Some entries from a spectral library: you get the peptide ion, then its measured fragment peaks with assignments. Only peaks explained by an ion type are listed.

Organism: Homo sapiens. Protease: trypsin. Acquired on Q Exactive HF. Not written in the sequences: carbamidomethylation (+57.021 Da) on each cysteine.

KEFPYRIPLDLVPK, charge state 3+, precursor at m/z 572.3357
120.081 18 imm(F)
129.102 60 y1-H2O
130.086 7 y1-NH3
136.076 8 imm(Y)
147.113 19 y1
226.155 19 y2-H2O
233.128 4 int. PY-CO
240.135 11 b2-H2O
241.118 6 b2-NH3
244.165 100 y2
261.123 5 int. PY
326.171 4 int. PLD
387.201 4 b3-H2O
405.213 6 b3
439.255 4 int. IPLD
456.319 5 y4
621.827 5 b10-NH3++
630.343 16 b10++
655.893 5 y11++
656.392 7 y11++ M+1
678.369 4 b11-NH3++
686.884 10 b11++
729.431 7 y12++
793.946 6 y13++
1242.654 4 b10-NH3
1259.666 8 b10
1355.719 2 b11-NH3
1372.759 8 b11
Reliability: high

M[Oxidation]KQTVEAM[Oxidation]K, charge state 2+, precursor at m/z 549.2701
129.103 100 y1-H2O
147.113 27 y1
212.139 43 b2-CH4SO
276.140 34 b2
294.148 30 y2
365.185 24 y3
517.273 30 precursor-CH4SO++
694.343 44 y6
Reliability: high

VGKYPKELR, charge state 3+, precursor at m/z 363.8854
84.045 15 imm(E-H2O)
84.081 41 imm(K-NH3)
86.097 47 imm(L/I)
102.055 14 imm(E)
129.102 100 a2
158.092 4 y1-NH3
175.119 16 y1
268.165 3 b3-NH3
288.202 11 y2
349.188 13 int. GKY
403.234 6 y6++
417.245 4 y3
495.790 16 y8++
496.292 17 y8++ M+1
545.341 4 y4
642.394 43 y5
805.452 12 y6
Reliability: high

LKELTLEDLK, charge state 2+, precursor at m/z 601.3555
84.045 4 imm(E-H2O)
84.081 19 imm(K-NH3)
86.097 26 imm(L/I)
102.055 2 imm(E)
129.102 100 y1-H2O
130.087 7 y1-NH3
147.113 18 y1
225.160 2 b2-NH3
242.186 12 b2
260.197 20 y2
371.230 8 b3
375.224 7 y3
504.263 4 y4
544.815 9 y9++
617.346 5 y5
718.396 11 y6
831.487 14 y7
942.517 12 b8
960.526 38 y8
Reliability: high